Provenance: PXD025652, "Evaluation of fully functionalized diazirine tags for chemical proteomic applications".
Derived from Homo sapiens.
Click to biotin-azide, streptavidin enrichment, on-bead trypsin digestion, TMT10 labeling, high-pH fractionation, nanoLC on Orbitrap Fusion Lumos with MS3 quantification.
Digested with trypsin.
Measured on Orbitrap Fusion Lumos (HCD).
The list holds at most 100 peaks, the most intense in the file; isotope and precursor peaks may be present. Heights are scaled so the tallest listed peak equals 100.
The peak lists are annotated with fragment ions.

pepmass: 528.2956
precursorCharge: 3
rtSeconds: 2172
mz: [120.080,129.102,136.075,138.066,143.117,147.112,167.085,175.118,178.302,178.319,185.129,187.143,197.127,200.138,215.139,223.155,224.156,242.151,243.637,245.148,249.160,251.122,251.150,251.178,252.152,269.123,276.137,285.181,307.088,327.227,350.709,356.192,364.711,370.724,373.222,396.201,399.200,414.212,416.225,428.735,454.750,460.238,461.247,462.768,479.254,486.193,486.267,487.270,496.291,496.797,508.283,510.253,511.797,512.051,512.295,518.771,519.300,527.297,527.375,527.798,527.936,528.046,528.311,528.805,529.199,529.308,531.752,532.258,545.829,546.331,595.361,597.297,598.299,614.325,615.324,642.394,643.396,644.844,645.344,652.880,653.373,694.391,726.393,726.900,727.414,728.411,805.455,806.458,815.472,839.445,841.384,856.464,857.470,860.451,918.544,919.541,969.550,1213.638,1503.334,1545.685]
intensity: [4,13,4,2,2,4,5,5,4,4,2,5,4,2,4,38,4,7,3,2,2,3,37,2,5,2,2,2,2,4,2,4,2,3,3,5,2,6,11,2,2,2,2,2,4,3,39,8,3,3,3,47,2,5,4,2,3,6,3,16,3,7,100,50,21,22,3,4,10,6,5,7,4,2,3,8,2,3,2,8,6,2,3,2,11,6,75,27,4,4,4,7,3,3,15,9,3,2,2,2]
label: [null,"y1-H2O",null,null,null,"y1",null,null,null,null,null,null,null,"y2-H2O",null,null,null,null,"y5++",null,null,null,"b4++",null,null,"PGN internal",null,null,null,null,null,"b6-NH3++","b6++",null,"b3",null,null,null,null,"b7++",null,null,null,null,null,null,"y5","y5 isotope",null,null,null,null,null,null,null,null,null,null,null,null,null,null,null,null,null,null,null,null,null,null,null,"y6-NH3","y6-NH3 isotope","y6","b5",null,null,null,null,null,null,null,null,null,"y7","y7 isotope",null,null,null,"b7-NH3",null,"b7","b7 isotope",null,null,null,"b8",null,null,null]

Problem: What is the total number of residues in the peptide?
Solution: It has 14 residues.

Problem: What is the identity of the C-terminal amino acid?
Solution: Lysine (K)

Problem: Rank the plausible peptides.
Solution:
  MKLQNLQLQPGNAK (high)

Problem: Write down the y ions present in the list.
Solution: y1, y5, y6 and y7.